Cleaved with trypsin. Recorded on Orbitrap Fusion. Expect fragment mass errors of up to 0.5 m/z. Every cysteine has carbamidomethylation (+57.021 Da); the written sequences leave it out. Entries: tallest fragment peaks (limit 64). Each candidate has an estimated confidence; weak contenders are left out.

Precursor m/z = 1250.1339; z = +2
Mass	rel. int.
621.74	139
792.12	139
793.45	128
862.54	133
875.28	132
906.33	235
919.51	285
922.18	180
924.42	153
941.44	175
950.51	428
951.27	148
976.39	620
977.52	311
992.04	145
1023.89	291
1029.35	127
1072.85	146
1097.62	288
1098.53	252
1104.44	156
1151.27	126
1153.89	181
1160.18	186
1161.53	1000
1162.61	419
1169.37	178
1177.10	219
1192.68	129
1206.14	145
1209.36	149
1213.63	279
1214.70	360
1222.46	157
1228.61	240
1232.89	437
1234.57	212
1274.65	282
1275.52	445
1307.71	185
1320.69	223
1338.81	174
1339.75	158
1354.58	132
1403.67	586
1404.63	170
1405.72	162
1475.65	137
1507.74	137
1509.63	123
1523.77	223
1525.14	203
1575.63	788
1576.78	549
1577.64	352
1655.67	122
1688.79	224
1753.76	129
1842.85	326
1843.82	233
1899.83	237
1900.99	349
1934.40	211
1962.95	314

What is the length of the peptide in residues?
Length: 24 residues.

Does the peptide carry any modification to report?
No, there is none to report.

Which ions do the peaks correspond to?
y7 at 862.54, y8 +G at 919.51, y9 +G at 976.39, y10 +Q at 1104.44, y11 +G at 1161.53, y12 +I at 1274.65, y13 +E at 1403.67, y15 +TA at 1575.63, y16 +I at 1688.79, y18 +PG at 1842.85, y18²⁺ at 922.18, y19 +G at 1899.83, y19²⁺ at 950.51, y20²⁺ +F at 1023.89, y21²⁺ +F at 1097.62, b9 at 924.42, b15 at 1523.77, b8-H2O at 793.45, b9-H2O at 906.33, b13-H2O at 1320.69, y9+i at 977.52, y11+i at 1162.61, y13+i at 1404.63, y15+i at 1576.78, y18+i at 1843.82

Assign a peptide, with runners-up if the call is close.
FASFFGPGITAEIGQGGPNLYEVK
Probability: 99%

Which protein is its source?
Thylakoid membrane protein slr0575 (KP509_36G020000, A0A8T2QA67), residues 258 to 281.

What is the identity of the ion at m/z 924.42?
The annotation at m/z 924.42 is b9, which stands for the first 9 residues (FASFFGPGI), charge 1+.

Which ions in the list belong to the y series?
y7, y8, y9, y10, y11, y12, y13, y15, y16, y18, y19, y20 and y21.